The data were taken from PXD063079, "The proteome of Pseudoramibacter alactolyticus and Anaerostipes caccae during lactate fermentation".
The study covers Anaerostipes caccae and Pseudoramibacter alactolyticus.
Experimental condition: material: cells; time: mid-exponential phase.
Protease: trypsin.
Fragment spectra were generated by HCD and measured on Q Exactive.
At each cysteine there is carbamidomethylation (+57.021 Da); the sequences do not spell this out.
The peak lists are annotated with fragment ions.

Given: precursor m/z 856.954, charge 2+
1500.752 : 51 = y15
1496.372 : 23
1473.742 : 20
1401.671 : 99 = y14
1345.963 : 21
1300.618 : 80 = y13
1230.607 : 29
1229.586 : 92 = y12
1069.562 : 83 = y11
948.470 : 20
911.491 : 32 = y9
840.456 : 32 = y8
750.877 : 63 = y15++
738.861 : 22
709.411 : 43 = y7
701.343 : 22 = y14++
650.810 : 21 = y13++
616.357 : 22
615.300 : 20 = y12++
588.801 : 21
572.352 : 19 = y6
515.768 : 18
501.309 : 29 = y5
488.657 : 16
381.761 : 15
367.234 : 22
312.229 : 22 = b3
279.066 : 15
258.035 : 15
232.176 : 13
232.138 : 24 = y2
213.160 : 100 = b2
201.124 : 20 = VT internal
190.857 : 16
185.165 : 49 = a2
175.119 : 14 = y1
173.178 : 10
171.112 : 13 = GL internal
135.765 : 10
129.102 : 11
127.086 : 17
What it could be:
#1 VIVTACGTAMHAGLVGR, probability 0.99
Chemical formula: C72H125N23O21S2 | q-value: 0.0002 | Protein: Glutamine--fructose-6-phosphate aminotransferase [isomerizing] (glmS, B0MBM7) | Species: Anaerostipes caccae | Precursor neutral mass: 1711.893 Da